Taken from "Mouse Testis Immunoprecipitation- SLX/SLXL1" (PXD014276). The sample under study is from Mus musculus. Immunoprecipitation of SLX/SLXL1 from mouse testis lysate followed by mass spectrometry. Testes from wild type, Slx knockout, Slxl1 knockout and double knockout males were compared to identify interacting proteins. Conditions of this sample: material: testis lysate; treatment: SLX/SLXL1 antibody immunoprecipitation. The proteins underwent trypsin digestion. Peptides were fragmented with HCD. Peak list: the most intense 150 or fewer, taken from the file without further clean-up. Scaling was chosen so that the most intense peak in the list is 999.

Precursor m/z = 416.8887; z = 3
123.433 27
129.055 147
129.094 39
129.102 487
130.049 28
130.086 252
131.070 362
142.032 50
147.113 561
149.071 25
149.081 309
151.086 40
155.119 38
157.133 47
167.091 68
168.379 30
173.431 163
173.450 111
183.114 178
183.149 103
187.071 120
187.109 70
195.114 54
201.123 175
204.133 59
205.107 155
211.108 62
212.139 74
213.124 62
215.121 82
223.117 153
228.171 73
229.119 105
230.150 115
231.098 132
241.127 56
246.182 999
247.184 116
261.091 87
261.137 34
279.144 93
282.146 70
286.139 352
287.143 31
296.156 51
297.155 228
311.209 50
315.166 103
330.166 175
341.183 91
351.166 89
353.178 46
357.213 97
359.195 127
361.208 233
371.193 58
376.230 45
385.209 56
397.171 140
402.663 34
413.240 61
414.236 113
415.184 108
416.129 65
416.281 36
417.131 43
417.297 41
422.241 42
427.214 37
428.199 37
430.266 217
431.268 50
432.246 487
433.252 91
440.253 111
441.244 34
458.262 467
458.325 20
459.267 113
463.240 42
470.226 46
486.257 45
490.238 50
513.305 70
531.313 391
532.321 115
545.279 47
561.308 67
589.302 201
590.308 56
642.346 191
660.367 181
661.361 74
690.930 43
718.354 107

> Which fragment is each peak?
246.182 (y2), 147.113 (y1), 432.246 (y4), 129.102 (y1-H2O), 458.262 (b4), 531.313 (y5), 286.139 (internal-VAD), 130.086 (y1-NH3), 361.208 (y3), 430.266 (a4), 589.302 (b5), 642.346 (y6-H2O), 201.123 (internal-EV-CO), 330.166 (internal-TEV), 231.098 (internal-TE), 359.195 (b3), 187.071 (internal-AD), 247.184 (y2 13C), 532.321 (y5 13C), 230.150 (b2), 414.236 (y4-H2O), 459.267 (b4 13C), 440.253 (b4-H2O), 415.184 (internal-EVAD), 229.119 (internal-EV), 433.252 (y4 13C), 341.183 (b3-H2O), 351.166 (b6-NH3++), 261.091 (internal-ME), 212.139 (b2-H2O), 228.171 (y2-H2O), 513.305 (y5-H2O), 561.308 (a5), 213.124 (b2-NH3), 211.108 (internal-EV-H2O), 590.308 (b5 13C), 385.209 (internal-VADV), 431.268 (a4 13C), 287.143 (internal-VAD 13C)

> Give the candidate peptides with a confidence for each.
KTEVMEVADVK
Assignment confidence: confident

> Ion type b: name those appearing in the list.
b2, b3, b4 and b5.

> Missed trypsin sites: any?
Missed after K1; count 1.